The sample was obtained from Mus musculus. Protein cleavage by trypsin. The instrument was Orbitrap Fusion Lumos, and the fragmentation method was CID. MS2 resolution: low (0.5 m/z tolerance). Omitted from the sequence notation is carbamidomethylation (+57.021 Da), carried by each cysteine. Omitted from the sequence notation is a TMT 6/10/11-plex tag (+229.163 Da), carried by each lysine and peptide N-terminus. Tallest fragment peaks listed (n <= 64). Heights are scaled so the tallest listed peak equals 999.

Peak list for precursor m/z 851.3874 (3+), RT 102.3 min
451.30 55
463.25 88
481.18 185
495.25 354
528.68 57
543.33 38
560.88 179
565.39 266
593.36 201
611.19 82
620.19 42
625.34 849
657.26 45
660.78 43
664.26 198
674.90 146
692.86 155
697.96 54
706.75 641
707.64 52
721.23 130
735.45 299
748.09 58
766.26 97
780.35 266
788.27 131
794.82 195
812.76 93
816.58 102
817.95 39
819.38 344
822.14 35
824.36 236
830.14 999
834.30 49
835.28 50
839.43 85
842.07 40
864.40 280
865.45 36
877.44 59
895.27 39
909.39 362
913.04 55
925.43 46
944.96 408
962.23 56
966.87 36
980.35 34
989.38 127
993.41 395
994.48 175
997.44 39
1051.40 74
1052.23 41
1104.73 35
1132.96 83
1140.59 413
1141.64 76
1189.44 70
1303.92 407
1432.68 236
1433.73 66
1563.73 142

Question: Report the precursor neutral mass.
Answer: Neutral mass = 3 × (m/z − 1.00728) = 2551.140 Da.

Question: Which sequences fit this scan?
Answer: NM(+15.99)ETMHMEYFEEAVNYLR
Probability: 99%
Also possible: none close

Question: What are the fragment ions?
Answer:
m/z 451.30: y3 +YLR
m/z 565.39: y4 +N
m/z 664.26: y5 +V
m/z 735.45: y6 +A
m/z 864.40: y7 +E
m/z 993.41: y8 +E
m/z 1140.59: y9 +F
m/z 1303.92: y10 +Y
m/z 1432.68: y11 +E
m/z 1563.73: y12 +M
m/z 966.87: y15^2+ +TMH
m/z 620.19: b3 +NM(+15.99)E
m/z 721.23: b4 +T
m/z 989.38: b6 +MH
m/z 495.25: b6^2+
m/z 560.88: b7^2+ +M
m/z 625.34: b8^2+ +E
m/z 706.75: b9^2+ +Y
m/z 780.35: b10^2+ +F
m/z 909.39: b12^2+ +EE
m/z 944.96: b13^2+ +A
m/z 1051.40: b15^2+ +VN
m/z 1132.96: b16^2+ +Y
m/z 1189.44: b17^2+ +L
m/z 842.07: y13-H2O^2+
m/z 834.30: b5-H2O
m/z 835.28: b5-NH3
m/z 697.96: b9-H2O^2+
m/z 463.25: a2
m/z 824.36: a5
m/z 865.45: y7 iso1
m/z 1141.64: y9 iso1
m/z 1433.73: y11 iso1

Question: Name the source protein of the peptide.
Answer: Acyl-coenzyme A thioesterase 1 (Acot1, O55137), residues 199 to 216.

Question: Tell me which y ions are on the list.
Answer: y3, y4, y5, y6, y7, y8, y9, y10, y11, y12 and y15.